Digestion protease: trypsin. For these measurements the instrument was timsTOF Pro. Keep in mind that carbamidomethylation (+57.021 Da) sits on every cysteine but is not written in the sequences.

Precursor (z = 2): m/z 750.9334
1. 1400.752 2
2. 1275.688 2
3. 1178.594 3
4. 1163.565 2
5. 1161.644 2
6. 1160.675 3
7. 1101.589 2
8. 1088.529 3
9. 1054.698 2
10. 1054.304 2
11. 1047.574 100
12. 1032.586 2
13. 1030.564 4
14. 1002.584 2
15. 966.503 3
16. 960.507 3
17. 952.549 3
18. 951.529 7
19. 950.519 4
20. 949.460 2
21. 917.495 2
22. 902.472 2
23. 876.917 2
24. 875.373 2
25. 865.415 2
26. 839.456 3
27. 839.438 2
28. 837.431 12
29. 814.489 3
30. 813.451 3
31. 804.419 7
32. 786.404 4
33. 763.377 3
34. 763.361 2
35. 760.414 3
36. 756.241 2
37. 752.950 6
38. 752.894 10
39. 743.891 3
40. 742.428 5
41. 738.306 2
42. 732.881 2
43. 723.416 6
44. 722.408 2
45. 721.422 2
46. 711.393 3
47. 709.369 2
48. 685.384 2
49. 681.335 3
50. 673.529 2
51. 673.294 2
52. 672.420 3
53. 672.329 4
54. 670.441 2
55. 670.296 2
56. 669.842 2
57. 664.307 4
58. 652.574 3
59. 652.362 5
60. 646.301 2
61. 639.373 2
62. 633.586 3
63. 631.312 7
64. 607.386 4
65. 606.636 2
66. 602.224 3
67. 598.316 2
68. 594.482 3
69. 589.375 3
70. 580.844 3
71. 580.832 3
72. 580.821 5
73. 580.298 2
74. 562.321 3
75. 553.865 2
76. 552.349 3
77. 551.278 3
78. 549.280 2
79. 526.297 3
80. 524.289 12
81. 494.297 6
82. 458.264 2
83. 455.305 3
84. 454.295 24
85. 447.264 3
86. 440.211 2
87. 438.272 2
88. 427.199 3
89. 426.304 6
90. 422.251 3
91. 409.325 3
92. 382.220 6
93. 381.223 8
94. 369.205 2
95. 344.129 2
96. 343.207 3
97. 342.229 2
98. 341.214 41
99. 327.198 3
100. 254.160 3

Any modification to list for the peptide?
Yes; deamidation on N7.

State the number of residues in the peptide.
13 residues.

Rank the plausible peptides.
LLNIPIN(deam)DIIHPK
ID confidence: 0.98

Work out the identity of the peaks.
341.214 (b3), 381.223 (y3), 426.304 (a4), 454.295 (b4), 494.297 (y4), 524.289 (y9^2+), 580.832 (y10^2+), 607.386 (y5), 685.384 (y12-18^2+), 722.408 (y6), 742.428 (parent-17^2+), 837.431 (y7), 950.519 (y8), 1030.564 (y9-17), 1047.574 (y9), 1160.675 (y10)

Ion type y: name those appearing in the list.
y3, y4, y5, y6, y7, y8, y9 and y10.